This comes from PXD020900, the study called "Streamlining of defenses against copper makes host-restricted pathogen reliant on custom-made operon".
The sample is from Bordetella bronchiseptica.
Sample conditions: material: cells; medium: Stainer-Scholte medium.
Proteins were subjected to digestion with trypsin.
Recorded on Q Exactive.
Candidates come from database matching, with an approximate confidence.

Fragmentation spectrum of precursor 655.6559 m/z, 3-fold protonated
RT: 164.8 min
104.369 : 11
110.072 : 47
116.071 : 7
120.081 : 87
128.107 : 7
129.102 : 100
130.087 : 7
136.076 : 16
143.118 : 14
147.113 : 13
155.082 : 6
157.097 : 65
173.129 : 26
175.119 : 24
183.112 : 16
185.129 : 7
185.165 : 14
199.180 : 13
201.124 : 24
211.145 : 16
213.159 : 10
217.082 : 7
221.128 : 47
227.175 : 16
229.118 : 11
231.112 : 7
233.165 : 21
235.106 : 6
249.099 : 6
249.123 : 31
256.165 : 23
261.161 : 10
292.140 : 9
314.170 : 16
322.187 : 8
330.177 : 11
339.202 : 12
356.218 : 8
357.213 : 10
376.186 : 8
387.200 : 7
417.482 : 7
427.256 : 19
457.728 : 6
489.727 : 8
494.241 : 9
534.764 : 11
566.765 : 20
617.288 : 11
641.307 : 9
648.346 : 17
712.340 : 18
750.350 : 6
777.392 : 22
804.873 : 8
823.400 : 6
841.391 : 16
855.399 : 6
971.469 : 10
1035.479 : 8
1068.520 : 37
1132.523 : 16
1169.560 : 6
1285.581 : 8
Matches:
1. GVVTFLDTPGHEAFTAM[+15.9949]R [0.99]
PTMs: oxidation on M17 | Formula: C87H133N23O27S | Theoretical neutral mass: 1963.9462 Da | Error: -0.2 ppm | Matched intensity: 76% | Cleavages seen: 12 of 17 | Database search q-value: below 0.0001 | Protein match: Translation initiation factor IF-2 (infB, Q7WHG2) | Taxon: Bordetella bronchiseptica | Observed mass: 1963.946 Da | Residues whose order the peaks leave open: G1-V2, F5-D7, T15-M17
Annotated peaks:
175.12  y1 +R
494.24  y4 +TAM[+15.9949]
641.31  y5 +F
712.34  y6 +A
841.39  y7 +E
489.73  y8^2 +H
1035.48  y9 +G
1132.52  y10 +P
566.77  y10^2
617.29  y11^2 +T
804.87  y14^2 +FLD
855.40  y15^2 +T
157.10  b2 +GV
256.17  b3 +V
357.21  b4 +T
648.35  y6-CH4SO
777.39  y7-CH4SO
457.73  y8-CH4SO^2
971.47  y9-CH4SO
1068.52  y10-CH4SO
534.76  y10-CH4SO^2
823.40  y15-CH4SO^2
339.20  b4-H2O
129.10  a2
155.08  int(PG)
173.13  int(VT-CO)
183.11  int(VT-H2O)
201.12  int(VT)
217.08  int(DT)
221.13  int(TF-CO)
229.12  int(LD)
231.11  int(TF-H2O)
233.17  int(FL-CO)
249.12  int(TF)
261.16  int(FL)
292.14  int(PGH)
376.19  int(FLD)
110.07  Imm-H
120.08  Imm-F